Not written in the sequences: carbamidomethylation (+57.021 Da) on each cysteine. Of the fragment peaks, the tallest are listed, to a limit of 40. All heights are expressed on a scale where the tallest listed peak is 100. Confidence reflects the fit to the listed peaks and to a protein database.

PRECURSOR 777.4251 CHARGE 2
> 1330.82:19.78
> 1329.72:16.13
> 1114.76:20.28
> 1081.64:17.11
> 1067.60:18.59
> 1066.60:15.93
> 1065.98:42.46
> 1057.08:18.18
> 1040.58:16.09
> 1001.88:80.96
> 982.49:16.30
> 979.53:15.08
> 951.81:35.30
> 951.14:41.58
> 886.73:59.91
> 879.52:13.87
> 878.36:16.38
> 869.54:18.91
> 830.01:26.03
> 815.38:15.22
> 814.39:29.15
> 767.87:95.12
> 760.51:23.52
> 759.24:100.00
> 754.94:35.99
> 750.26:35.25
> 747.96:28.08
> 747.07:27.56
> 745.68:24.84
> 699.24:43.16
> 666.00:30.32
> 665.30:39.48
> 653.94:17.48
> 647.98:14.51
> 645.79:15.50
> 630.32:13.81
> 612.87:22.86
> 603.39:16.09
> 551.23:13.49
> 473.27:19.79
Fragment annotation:
y4: 473.27
y7: 814.39
y8: 951.81
y9: 1114.76
y11: 1329.72
y11++: 665.30
b5: 603.39
b7: 869.54
b8: 982.49
b9: 1081.64
y7 M+1: 815.38
First choice: [Delta:H(2)C(2)]-VVSQYHELVVQAR
Confidence in the match: leaning, 80%
Other possibilities: n/a
Neutral mass: 1552.836 Da

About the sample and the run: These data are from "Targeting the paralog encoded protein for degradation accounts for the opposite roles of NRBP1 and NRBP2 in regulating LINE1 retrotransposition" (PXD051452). Species of origin: Homo sapiens. The sample: strain: MCF-7; material: cells; extract: immunoprecipitate, in-gel trypsin digest. The protease used was trypsin. Low-resolution MS/MS; allow 0.5 m/z on fragment masses.